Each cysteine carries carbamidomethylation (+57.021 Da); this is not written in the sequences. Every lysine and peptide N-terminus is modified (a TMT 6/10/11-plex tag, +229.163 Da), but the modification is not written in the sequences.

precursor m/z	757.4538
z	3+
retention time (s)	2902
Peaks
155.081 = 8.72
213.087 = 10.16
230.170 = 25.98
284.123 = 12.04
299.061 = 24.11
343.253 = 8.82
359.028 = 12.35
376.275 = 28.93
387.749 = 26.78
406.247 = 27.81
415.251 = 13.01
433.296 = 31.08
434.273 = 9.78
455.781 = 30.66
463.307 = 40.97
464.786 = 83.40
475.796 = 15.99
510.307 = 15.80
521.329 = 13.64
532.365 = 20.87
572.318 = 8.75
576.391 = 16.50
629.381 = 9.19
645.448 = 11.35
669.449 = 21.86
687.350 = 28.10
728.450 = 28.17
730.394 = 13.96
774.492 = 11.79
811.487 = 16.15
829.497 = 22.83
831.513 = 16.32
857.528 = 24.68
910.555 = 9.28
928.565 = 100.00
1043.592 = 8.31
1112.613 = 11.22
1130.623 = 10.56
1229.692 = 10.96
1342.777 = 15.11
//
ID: LAGTGVTVN[Deamidated]SVLPGPTLSK (highly likely, 95%)
PTMs: deamidation on N9; Molecular formula: C96[13C]8H178N22[15N]2O31; Theoretical neutral mass: 2269.3299 Da; Error: +4.3 ppm; Backbone bonds with an ion: 14 of 18; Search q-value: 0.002; Protein match: Oxidoreductase (DQK91_10765, A0A6P1ZH03); Protein positions: 172-190; Protein's organism: Oceanidesulfovibrio marinus; Measured neutral mass: 2269.340 Da; Order taken from the database: A2-G5, P15-T16
What each peak is: 155.081 [int. PG]; 230.170 [tag ion]; 343.253 [b1]; 376.275 [y1]; 387.749 [y5²⁺]; 455.781 [y7-H2O²⁺]; 463.307 [y2]; 464.786 [y7²⁺]; 521.329 [y8²⁺]; 576.391 [y3]; 629.381 [b5]; 728.450 [b6]; 774.492 [y5]; 811.487 [b7-H2O]; 829.497 [b7]; 831.513 [y6]; 910.555 [b8-H2O]; 928.565 [b8]; 1043.592 [b9]; 1112.613 [b10-H2O]; 1130.623 [b10]; 1229.692 [b11]; 1342.777 [b12]

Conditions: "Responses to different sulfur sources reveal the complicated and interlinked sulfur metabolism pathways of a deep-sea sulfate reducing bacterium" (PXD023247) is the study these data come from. The analysed material came from Oceanidesulfovibrio marinus. Experimental condition: run type: fraction series; strain: CS1; material: cells. The peptides come from proteins digested with trypsin. Spectra were acquired by HCD fragmentation; the instrument was Q Exactive Plus.